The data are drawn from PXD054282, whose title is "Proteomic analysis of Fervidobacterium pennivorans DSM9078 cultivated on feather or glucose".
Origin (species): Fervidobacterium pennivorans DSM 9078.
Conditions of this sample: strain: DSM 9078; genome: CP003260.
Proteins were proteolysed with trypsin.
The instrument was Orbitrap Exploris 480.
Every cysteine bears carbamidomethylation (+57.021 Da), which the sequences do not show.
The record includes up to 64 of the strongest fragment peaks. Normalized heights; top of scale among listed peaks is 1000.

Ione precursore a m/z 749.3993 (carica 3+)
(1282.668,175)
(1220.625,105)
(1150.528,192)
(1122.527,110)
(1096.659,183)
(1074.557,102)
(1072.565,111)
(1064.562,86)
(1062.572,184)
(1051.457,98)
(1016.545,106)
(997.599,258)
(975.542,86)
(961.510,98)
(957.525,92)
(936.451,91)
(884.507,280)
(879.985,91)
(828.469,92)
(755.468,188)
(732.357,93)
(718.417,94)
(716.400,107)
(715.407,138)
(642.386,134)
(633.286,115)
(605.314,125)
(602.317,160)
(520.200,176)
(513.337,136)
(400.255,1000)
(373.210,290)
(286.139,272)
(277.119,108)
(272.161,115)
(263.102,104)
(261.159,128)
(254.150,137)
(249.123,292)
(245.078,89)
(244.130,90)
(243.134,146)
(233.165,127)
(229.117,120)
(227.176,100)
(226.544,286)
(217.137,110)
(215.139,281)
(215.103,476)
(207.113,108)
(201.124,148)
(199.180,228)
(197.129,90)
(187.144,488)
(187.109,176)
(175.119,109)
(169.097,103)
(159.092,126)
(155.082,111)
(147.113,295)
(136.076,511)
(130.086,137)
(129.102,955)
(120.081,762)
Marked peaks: 147.113 y1 | 400.255 y4 | 513.337 y5 | 642.386 y6 | 755.468 y7 | 884.507 y8 | 997.599 y9 | 1096.659 y10 | 1016.545 y18²⁺ | 215.103 b2 | 286.139 b3 | 1051.457 b9 | 1150.528 b10 | 129.102 y1-H2O | 130.086 y1-NH3 | 187.109 a2 | 1122.527 a10 | 254.150 int(PGV) | 136.076 immonium Y
Candidate: VDAYETEDKVVLELEIPGVK 99%
Molecular formula: C101H164N22O35 | Matched intensity: 45% | Taxon: Fervidobacterium pennivorans | Neutral mass: 2245.176 Da